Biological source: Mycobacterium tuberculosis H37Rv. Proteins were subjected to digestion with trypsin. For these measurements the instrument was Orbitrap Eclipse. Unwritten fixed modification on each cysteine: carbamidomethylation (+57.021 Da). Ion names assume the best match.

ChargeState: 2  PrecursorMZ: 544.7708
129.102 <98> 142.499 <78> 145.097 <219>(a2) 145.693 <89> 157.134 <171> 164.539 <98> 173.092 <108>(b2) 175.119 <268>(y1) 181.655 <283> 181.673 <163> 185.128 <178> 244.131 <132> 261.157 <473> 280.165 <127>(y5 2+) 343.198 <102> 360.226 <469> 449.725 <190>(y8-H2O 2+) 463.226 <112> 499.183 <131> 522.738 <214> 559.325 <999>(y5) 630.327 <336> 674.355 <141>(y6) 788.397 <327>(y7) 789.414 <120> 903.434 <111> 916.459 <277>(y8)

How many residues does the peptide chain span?
Length: 10 residues.

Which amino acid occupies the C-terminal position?
R = arginine.

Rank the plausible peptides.
TAQNDPSTVR (firm)

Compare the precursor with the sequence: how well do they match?
The computed m/z is 544.7702; the error is therefore +1.1 ppm.

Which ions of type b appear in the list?
b2.

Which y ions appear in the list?
y1, y5, y6, y7 and y8.

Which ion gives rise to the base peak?
m/z 559.325 is y5: the last 5 residues (PSTVR), charge 1+.